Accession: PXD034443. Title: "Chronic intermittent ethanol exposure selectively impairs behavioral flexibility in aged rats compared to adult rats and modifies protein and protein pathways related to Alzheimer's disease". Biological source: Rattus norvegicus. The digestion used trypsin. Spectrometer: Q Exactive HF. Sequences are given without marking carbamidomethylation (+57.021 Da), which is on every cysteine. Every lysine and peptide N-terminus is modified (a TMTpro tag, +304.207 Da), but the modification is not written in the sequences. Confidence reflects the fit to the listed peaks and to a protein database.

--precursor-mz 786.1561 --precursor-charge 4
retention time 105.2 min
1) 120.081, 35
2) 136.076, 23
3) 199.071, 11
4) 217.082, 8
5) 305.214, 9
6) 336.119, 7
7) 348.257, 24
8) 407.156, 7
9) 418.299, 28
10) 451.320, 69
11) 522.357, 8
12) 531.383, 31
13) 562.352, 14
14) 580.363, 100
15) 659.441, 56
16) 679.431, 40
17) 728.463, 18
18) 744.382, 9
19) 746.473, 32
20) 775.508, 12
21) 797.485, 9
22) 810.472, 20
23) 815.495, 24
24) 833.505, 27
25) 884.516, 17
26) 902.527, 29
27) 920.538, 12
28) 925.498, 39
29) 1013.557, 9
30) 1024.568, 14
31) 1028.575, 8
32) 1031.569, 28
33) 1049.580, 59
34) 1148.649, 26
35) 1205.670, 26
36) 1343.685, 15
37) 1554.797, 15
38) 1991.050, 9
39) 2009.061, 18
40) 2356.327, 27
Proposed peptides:
#1 ILQSSSEVGYDAMLGDFVN[+0.9840]MVEK (near certain, 99%)
Formula: C126[13C]14H223N27[15N]4O45S2
Theoretical neutral mass: 3140.5907 Da
Mass error: +1.5 ppm
Bond coverage: 17 of 22
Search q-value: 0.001
Ions assigned: 451.320: y1 | 580.363: y2 | 679.431: y3 | 810.472: y4 | 925.498: y5 | 1024.568: y6 | 1343.685: y9 | 418.299: b1 | 531.383: b2 | 659.441: b3 | 746.473: b4 | 833.505: b5 | 920.538: b6 | 1049.580: b7 | 1148.649: b8 | 1205.670: b9 | 1554.797: b12 | 562.352: y2-H2O | 728.463: b4-H2O | 815.495: b5-H2O | 902.527: b6-H2O | 1031.569: b7-H2O | 199.071: internal SE-H2O | 217.082: internal SE | 336.119: internal GYD | 407.156: internal GYDA | 120.081: imm F | 136.076: imm Y | 305.214: cleaved tag